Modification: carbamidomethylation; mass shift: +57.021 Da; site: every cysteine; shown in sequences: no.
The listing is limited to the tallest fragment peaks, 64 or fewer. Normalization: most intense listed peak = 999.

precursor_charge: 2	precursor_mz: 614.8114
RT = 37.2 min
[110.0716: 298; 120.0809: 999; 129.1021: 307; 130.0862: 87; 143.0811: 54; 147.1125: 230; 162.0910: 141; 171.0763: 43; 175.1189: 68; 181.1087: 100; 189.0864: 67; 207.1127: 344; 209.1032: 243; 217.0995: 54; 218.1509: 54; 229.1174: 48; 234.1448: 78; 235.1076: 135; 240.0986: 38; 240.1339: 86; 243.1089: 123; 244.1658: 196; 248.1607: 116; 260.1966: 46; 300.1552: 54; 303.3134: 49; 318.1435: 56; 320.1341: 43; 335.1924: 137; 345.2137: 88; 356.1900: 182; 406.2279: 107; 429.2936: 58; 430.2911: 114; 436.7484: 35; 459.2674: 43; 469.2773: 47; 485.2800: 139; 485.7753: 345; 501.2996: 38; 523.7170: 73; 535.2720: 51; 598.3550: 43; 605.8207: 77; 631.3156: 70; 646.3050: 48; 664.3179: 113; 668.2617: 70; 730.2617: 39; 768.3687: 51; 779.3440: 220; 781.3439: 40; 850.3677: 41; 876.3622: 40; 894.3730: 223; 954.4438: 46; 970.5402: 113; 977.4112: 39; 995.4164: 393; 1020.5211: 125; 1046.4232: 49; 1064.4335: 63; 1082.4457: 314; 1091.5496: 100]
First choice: HAESNEISLTK - 99%
PTMs: none | Calculated mass: 1227.6095 Da | Error: -1.0 ppm | Intensity explained: 23% | Bonds covered: 6 of 10 | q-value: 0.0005 | Measured neutral mass: 1227.608 Da | Residues the ladder does not order: E3-E6, S8-L9
Ions assigned:
imm(H)	110.07
y_1-H2O	129.10
y_1-NH3	130.09
y_1	147.11
a_2	181.11
b_2	209.10
y_2	248.16
b_3-H2O	320.13
b_6	668.26
b_7	781.34
b_8-H2O	850.37
y_9	1020.52
y_10	1091.55
Apparently also in the isolation window: FSTDDEEATSK (2+), giving y_2 234.14, b_2 235.11, y_3 335.19, y_4 406.23, y_5 535.27, y_6 664.32, y_7 779.34, y_8 894.37, y_9 995.42, y_10 1082.45

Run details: Proteins were subjected to digestion with trypsin. Peptide fragmentation: HCD.